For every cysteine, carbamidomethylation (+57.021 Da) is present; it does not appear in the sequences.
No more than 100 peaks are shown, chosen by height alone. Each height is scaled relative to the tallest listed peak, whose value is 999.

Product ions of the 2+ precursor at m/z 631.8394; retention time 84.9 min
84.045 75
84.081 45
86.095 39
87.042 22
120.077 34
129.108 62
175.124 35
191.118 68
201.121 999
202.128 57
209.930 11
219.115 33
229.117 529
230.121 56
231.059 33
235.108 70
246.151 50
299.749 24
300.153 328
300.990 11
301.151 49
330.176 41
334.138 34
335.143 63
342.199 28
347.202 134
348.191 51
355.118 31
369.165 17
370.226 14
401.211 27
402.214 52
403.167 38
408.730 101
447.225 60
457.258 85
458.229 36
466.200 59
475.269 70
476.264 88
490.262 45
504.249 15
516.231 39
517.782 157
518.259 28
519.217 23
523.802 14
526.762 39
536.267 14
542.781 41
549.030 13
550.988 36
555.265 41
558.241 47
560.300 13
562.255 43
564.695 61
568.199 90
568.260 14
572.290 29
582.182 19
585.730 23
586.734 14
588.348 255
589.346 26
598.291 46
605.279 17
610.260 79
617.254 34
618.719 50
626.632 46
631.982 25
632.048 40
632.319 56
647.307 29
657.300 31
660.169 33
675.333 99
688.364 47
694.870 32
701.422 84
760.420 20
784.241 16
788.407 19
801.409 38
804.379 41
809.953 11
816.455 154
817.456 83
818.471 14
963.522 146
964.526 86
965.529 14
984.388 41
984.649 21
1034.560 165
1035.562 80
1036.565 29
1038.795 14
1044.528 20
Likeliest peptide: DIAFDILQTAR 99%
Modified residues: none; Precursor mass error: -1.9 ppm; Bonds covered: 8 of 10; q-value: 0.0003; Measured neutral mass: 1261.664 Da; Residues whose order the peaks leave open: D1-I2, A10-R11
Peak labels:
  201.121 a(2)
  229.117 b(2)
  300.153 b(3)
  588.348 y(5)
  1034.560 y(9)
  517.782 y(9)++
  816.455 y(7)
  963.522 y(8)
  347.202 y(3)
  408.730 y(7)++
  675.333 b(6)
  964.526 y(8) M+1
  457.258 y(4)-H2O
  701.422 y(6)
  817.456 y(7) M+1
  1035.562 y(9) M+1
  84.045 imm Q-NH3
  475.269 y(4)
  447.225 b(4)
  230.121 b(2) M+1
  246.151 y(2)
  301.151 internal QTA
  562.255 b(5)
  330.176 y(3)-NH3
  86.095 imm L/I
  458.229 y(4)-NH3
  334.138 internal AFD
  1036.565 y(9) M+2
  342.199 internal DIL
  589.346 y(5) M+1
  760.420 a(7)
  788.407 b(7)
  965.529 y(8) M+2

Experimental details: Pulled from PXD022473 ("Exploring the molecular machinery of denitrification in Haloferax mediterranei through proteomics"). Sample from Haloferax mediterranei ATCC 33500. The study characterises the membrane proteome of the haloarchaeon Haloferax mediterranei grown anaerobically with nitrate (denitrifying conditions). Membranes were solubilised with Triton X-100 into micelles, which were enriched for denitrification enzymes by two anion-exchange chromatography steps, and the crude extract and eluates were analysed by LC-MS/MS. Experimental condition: strain: R-4 (ATCC 33500); material: membrane fraction (detergent micelles); genotype: wild type; treatment: anaerobic with 50 mM nitrate (denitrifying); time: 6 days anaerobic incubation; medium: 20% salt water with 0.5% yeast extract; extract: Triton X-100 solubilised membrane proteins; method: reversed-phase peptide LC, positive ESI QTOF, Auto MS/MS. The digesting enzyme was trypsin. Fragmentation was carried out by CID.